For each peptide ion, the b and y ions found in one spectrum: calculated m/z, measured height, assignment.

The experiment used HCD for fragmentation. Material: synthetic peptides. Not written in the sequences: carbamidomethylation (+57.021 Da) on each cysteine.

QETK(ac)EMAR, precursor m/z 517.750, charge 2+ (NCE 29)
```text
[175.119:28] "y1";
[246.156:37] "y2";
[258.108:16] "b2";
[338.676:19] "y5^2+";
[359.156:6] "b3";
[377.197:51] "y3";
[389.200:37] "y6^2+";
[506.239:100] "y4";
[676.345:32] "y5";
[777.392:67] "y6";
[906.435:13] "y7"
```

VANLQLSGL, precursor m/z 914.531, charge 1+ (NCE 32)
```text
[132.102:2] "y1";
[171.113:12] "b2";
[189.123:4] "y2";
[276.155:9] "y3";
[285.156:100] "b3";
[389.239:6] "y4";
[398.240:56] "b4";
[517.298:10] "y5";
[526.298:34] "b5";
[630.382:2] "y6";
[639.382:17] "b6";
[726.414:4] "b7";
[783.436:2] "b8"
```

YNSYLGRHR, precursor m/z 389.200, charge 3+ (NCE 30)
```text
[175.119:53] "y1";
[263.154:9] "y4^2+";
[278.114:5] "b2";
[312.178:10] "y2";
[319.696:19] "y5^2+";
[365.146:5] "b3";
[401.228:15] "y6^2+";
[444.744:76] "y7^2+";
[501.765:100] "y8^2+";
[525.300:5] "y4";
[638.385:1] "y5"
```

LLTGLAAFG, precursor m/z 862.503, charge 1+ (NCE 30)
```text
[223.108:29] "y2";
[227.175:27] "b2";
[294.145:8] "y3";
[328.223:19] "b3";
[365.182:6] "y4";
[385.245:100] "b4";
[478.266:5] "y5";
[498.329:43] "b5";
[569.366:53] "b6";
[636.335:6] "y7";
[640.403:45] "b7";
[787.471:7] "b8"
```

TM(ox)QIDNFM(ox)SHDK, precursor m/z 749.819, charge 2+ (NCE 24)
```text
[249.090:75] "b2";
[377.149:50] "b3";
[490.233:38] "b4";
[605.260:12] "b5";
[625.777:50] "y10^2+";
[894.377:50] "y7";
[1009.404:100] "y8";
[1122.488:50] "y9";
[1250.547:62] "y10"
```

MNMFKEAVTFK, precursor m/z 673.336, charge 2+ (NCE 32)
```text
[147.113:35] "y1";
[246.091:100] "b2";
[294.181:32] "y2";
[377.131:33] "b3";
[395.229:30] "y3";
[411.740:4] "y7^2+";
[485.274:7] "y8^2+";
[494.297:10] "y4";
[524.200:5] "b4";
[526.749:1] "b9^2+";
[550.794:18] "y9^2+";
[565.334:18] "y5";
[607.816:27] "y10^2+";
[652.295:2] "b5";
[694.377:35] "y6";
[781.337:6] "b6";
[822.472:39] "y7";
[852.374:9] "b7";
[951.443:7] "b8";
[969.540:38] "y8";
[1052.490:5] "b9";
[1100.581:21] "y9";
[1214.624:7] "y10"
```

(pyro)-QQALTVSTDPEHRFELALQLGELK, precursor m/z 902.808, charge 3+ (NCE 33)
```text
[147.113:9] "y1";
[240.098:40] "b2";
[260.197:16] "y2";
[311.135:100] "b3";
[389.239:3] "y3";
[424.219:16] "b4";
[446.261:15] "y4";
[525.267:24] "b5";
[559.345:12] "y5";
[624.335:1] "b6";
[687.404:6] "y6";
[708.914:1] "y12^2+";
[711.367:2] "b7";
[777.444:10] "y13^2+";
[797.386:1] "b14^2+";
[800.488:4] "y7";
[812.415:3] "b8";
[861.908:1] "b15^2+";
[871.525:4] "y8";
[890.491:73] "y15^2+";
[948.005:7] "y16^2+";
[984.609:3] "y9";
[998.529:8] "y17^2+";
[1010.510:2] "b18^2+";
[1042.045:39] "y18^2+";
[1074.540:1] "b19^2+";
[1091.579:20] "y19^2+";
[1113.651:1] "y10";
[1142.103:23] "y20^2+";
[1198.645:2] "y21^2+";
[1234.163:2] "y22^2+";
[1260.720:3] "y11"
```

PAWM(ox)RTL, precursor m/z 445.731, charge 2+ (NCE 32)
```text
[132.102:8] "y1";
[169.097:73] "b2";
[233.150:4] "y2";
[329.660:4] "b5^2+";
[355.176:8] "b3";
[361.686:6] "y5^2+";
[380.184:6] "b6^2+";
[389.251:18] "y3";
[502.212:2] "b4";
[536.286:41] "y4";
[722.365:94] "y5";
[793.403:100] "y6"
```

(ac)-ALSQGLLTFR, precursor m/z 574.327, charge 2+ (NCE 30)
```text
[175.119:6] "y1";
[227.139:43] "b2";
[314.171:19] "b3";
[322.187:16] "y2";
[417.745:10] "y7^2+";
[423.235:37] "y3";
[442.230:4] "b4";
[461.261:10] "y8^2+";
[499.251:34] "b5";
[517.803:8] "y9^2+";
[536.319:39] "y4";
[612.335:10] "b6";
[649.403:14] "y5";
[706.425:100] "y6";
[725.419:2] "b7";
[834.483:39] "y7";
[921.515:48] "y8";
[1034.599:1] "y9"
```

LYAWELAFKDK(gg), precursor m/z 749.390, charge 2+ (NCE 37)
```text
[261.156:24] "y1";
[277.155:100] "b2";
[348.192:35] "b3";
[376.183:48] "y2";
[504.278:82] "y3";
[534.271:4] "b4";
[619.316:3] "b10^2+";
[651.346:69] "y4";
[663.314:7] "b5";
[722.383:60] "y5";
[776.398:3] "b6";
[835.467:46] "y6";
[964.510:29] "y7";
[1150.589:15] "y8";
[1221.626:12] "y9"
```

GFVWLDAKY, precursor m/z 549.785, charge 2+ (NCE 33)
```text
[182.081:9] "y1";
[205.097:49] "b2";
[304.166:22] "b3";
[310.176:15] "y2";
[381.213:18] "y3";
[398.205:3] "y6^2+";
[447.740:8] "y7^2+";
[490.245:10] "b4";
[496.240:27] "y4";
[603.329:3] "b5";
[609.324:51] "y5";
[789.393:2] "b7";
[795.404:100] "y6";
[894.472:34] "y7"
```

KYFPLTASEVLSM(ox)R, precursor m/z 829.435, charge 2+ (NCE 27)
```text
[175.119:5] "y1";
[292.166:13] "b2";
[409.186:5] "y3";
[411.231:9] "b7^2+";
[439.234:50] "b3";
[522.270:6] "y4";
[610.321:22] "y11^2+";
[621.339:2] "y5";
[649.371:6] "b5";
[683.855:55] "y12^2+";
[750.419:8] "b6";
[765.387:3] "y13^2+";
[837.413:14] "y7";
[908.451:16] "y8";
[1009.498:19] "y9";
[1037.530:2] "b9";
[1122.582:7] "y10";
[1219.635:100] "y11";
[1249.683:2] "b11";
[1336.715:1] "b12";
[1366.703:19] "y12";
[1529.767:5] "y13"
```

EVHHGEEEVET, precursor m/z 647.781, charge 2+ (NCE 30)
```text
[120.066:23] "y1";
[229.118:19] "b2";
[249.108:15] "y2";
[348.177:4] "y3";
[366.177:6] "b3";
[409.675:10] "b7^2+";
[465.196:42] "y8^2+";
[474.196:91] "b8^2+";
[503.236:9] "b4";
[523.731:37] "b9^2+";
[560.258:3] "b5";
[588.252:21] "b10^2+";
[689.300:10] "b6";
[818.343:22] "b7";
[929.385:27] "y8";
[947.385:100] "b8";
[1046.454:51] "b9";
[1175.496:11] "b10"
```

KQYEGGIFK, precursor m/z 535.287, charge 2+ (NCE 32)
```text
[147.113:43] "y1";
[257.161:13] "b2";
[294.181:67] "y2";
[407.265:7] "y3";
[420.224:4] "b3";
[462.235:11] "b8^2+";
[464.287:7] "y4";
[521.308:36] "y5";
[549.267:3] "b4";
[606.288:1] "b5";
[650.351:27] "y6";
[663.310:16] "b6";
[776.394:31] "b7";
[813.414:100] "y7";
[923.462:21] "b8";
[941.473:47] "y8"
```